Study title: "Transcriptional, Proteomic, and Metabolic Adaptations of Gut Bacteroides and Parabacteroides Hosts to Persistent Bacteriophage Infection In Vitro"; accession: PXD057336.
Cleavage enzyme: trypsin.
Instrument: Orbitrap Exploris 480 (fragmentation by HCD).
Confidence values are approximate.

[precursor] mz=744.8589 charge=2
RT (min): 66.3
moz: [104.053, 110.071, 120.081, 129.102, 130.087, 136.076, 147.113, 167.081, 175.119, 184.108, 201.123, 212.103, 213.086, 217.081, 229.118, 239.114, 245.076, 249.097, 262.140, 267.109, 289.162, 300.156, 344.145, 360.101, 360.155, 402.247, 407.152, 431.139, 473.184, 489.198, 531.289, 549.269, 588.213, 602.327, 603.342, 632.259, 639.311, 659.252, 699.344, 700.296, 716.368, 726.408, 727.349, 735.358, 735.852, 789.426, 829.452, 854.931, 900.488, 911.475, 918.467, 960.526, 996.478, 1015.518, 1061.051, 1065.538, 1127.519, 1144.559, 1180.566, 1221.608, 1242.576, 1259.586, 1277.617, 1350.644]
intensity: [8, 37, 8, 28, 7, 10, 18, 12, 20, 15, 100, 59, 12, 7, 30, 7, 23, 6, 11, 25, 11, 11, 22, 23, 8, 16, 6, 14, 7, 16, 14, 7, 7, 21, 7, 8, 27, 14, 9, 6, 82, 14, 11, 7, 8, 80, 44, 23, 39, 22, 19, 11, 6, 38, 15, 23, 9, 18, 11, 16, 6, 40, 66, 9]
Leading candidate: PNPDFEPSGPYIR
Reliability: 0.99
Modified residues: none; Formula: C68H97N17O21; Theoretical neutral mass: 1487.7045 Da; Share of listed intensity explained: 30%; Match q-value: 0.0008; Source protein: 5'-nucleotidase SurE (surE, A0A139LDF6); Species: Bacteroides intestinalis; Observed mass: 1487.703 Da; Peptide ends: one end was not made by the enzyme; Residues the ladder does not order: P1-N2, P7-I12
Marked peaks: 175.12 [y1 +R] | 789.43 [y7] | 918.47 [y8 +E] | 1065.54 [y9 +F] | 1180.57 [y10 +D] | 1277.62 [y11 +P] | 639.31 [y11^2+] | 212.10 [b2 +PN] | 700.30 [b6] | 531.29 [y4-17] | 407.15 [b4-17] | 184.11 [a2] | 735.85 [prec-18^2+] | 360.16 [internal-PDF] | 489.20 [internal-PDFE] | 120.08 [imm. F] | 136.08 [imm. Y]